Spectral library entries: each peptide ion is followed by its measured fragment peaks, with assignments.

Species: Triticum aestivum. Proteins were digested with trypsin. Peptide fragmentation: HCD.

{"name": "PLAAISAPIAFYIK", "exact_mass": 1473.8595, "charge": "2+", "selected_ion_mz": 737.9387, "Mz": [1138.514,1110.639,1039.446,1009.582,1003.423,962.454,952.402,930.480,905.556,851.342,793.437,792.346,773.362,759.482,758.479,736.336,723.386,719.896,630.423,626.294,625.275,589.271,572.244,527.226,473.195,471.198,461.210,443.204,416.286,405.212,397.173,396.189,369.179,360.105,353.220,324.131,317.219,306.119,289.163,283.105,282.182,276.136,272.136,260.198,245.078,235.109,230.078,211.144,209.104,204.135,201.124,183.150,181.110,175.120,173.129,171.113,171.077,147.113,143.118,136.076,130.087,129.102,120.081,110.072], "int": [72,54,302,71,86,75,98,58,121,135,81,73,89,55,55,236,47,45,83,144,56,123,84,101,51,217,151,70,110,47,47,48,47,81,127,114,137,77,346,72,162,86,49,46,45,47,48,149,177,77,126,181,105,128,142,132,46,243,271,277,124,210,999,500], "label": ["","","","y9","","","","","b10","","","","","","","","","","","","","","","","","","","","","","","","","","b4","","","","","","b3","","","y2","","","","b2","","","","a2","","","","","","y1","","immonium Y","y1-NH3","y1-H2O","immonium F",""]}
Match confidence: high

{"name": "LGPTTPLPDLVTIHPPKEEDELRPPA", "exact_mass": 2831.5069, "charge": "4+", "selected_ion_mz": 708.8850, "Mz": [1514.765,1377.706,1280.649,1182.642,1182.146,1077.075,1028.539,971.534,971.031,945.547,944.548,926.472,914.488,864.953,841.500,832.464,831.462,797.420,776.432,760.430,758.391,757.886,749.383,748.879,748.436,718.383,689.356,682.393,640.827,629.336,621.360,553.348,532.314,508.277,452.252,434.242,425.239,352.198,339.167,326.172,321.158,284.162,282.146,264.136,256.129,238.120,213.087,211.145,199.108,185.165,185.092,183.150,181.097,175.122,171.113,155.082,147.113,143.118,136.076,130.087,129.103,127.087,120.081,110.072], "int": [91,507,114,131,73,777,141,182,134,124,94,72,191,304,69,142,141,101,184,79,195,192,89,84,81,451,999,141,79,85,78,98,80,84,94,113,87,96,122,194,94,151,187,83,83,224,246,313,199,77,107,631,225,85,265,124,127,120,187,77,263,120,198,411], "label": ["y13","y12","y11","y21 2+ isotope","y21 2+","y19 2+","y18 2+","y17 2+ isotope","y17 2+","","","y8","y16 2+","y15 2+","","","","y7","","","y13 2+ isotope","y13 2+","y13-H2O 2+ isotope","y13-H2O 2+","","y19 3+","y12 2+","y6","y11 2+","","","y5","","","b5-H2O","","internal-PDLV","internal-TIH","","internal-LPD","","y3","","","internal-GPT","internal-GPT-H2O","internal-PD","internal-PL","internal-PT","","internal-PD-CO","internal-PL-CO","internal-PT-H2O","","b2","internal-GP","","a2","","","","internal-GP-CO","","immonium H"]}
Match confidence: high